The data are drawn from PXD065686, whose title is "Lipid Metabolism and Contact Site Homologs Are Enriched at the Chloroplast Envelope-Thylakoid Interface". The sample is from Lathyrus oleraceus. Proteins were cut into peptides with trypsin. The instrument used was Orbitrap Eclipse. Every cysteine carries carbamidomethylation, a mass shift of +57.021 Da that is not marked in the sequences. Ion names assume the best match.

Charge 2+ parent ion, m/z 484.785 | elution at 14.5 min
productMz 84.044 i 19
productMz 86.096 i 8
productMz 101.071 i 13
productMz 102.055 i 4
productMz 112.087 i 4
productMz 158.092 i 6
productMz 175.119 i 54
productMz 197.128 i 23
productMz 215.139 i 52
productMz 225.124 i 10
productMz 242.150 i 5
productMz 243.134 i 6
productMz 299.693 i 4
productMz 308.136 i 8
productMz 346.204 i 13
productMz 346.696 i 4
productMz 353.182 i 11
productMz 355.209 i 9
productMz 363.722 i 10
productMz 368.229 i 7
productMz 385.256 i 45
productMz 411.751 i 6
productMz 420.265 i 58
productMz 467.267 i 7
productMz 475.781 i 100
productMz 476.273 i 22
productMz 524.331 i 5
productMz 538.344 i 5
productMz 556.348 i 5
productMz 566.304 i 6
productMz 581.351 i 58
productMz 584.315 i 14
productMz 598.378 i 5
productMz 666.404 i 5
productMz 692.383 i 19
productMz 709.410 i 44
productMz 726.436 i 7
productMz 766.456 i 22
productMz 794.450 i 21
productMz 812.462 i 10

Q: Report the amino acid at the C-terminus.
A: Arginine, symbol R.

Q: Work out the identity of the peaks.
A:
* 475.78 = precursor-H2O++
* 420.27 = y7++
* 581.35 = y5-NH3
* 175.12 = y1
* 215.14 = a2
* 385.26 = y3
* 709.41 = y6-NH3
* 766.46 = a7
* 476.27 = precursor-NH3++
* 794.45 = b7
* 84.04 = E-H2O immonium
* 584.32 = b5
* 101.07 = Q immonium
* 353.18 = b3-H2O
* 363.72 = y6++
* 225.12 = b2-H2O
* 355.21 = y6-NH3++
* 86.10 = L/I immonium
* 726.44 = y6
* 368.23 = y3-NH3
* 158.09 = y1-NH3
* 411.75 = y7-NH3++
* 566.30 = b5-H2O
* 243.13 = b2
* 242.15 = internal LQ
* 524.33 = y4-NH3
* 598.38 = y5
* 112.09 = R-NH3 immonium
* 102.06 = a1
* 299.69 = y5++

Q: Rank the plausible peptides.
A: ELQGRPLR, firm, 99%

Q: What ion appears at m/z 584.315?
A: Ion: b5. m/z: 584.315. Corresponds to the first 5 residues (ELQGR), charge 1+.

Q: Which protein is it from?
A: RRM domain-containing protein (KIW84_023984, A0A9D4YED9, Pisum sativum), residues 250 to 257.

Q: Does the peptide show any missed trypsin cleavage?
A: No missed cleavages.

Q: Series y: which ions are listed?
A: y1, y3, y5, y6 and y7.